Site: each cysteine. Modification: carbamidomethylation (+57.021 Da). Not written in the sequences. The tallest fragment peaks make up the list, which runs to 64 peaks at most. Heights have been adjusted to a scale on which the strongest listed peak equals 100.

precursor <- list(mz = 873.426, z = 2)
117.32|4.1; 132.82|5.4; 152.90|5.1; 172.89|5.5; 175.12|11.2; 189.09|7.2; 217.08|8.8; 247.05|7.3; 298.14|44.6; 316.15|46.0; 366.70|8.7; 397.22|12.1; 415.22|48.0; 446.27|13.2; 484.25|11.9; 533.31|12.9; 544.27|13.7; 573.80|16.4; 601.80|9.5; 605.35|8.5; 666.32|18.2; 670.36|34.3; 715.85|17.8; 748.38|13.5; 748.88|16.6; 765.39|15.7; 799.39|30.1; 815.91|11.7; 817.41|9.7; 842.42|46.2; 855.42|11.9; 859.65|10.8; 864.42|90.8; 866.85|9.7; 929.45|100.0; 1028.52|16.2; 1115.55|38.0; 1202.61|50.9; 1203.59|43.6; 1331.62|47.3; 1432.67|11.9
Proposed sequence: DTVVESSVSGDHSGTLR
Estimated probability: 99%
Mods: none | Molecular formula: C70H116N22O30 | Intensity explained: 72% | Protein match: Rho guanine nucleotide exchange factor 38 (ARHGEF38, Q9NXL2) | Residues: 35-51 | Protein's organism: Homo sapiens | Neutral mass: 1744.837 Da
Fragment annotation: y1 175.12; a2 189.09; b2 217.08; b3-H2O 298.14; b3 316.15; b4 415.22; y4 446.27; y5 533.31; b5 544.27; y12²⁺ 601.80; y13²⁺ 666.32; y6 670.36; y14²⁺ 715.85; y15²⁺ 765.39; b8-H2O 799.39; y16²⁺ 815.91; y8 842.42; precursor-H2O²⁺ 864.42; y9 929.45; y10 1028.52; y11 1115.55; y13 1331.62

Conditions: Sample organism: Homo sapiens. The spectra were recorded with HCD fragmentation.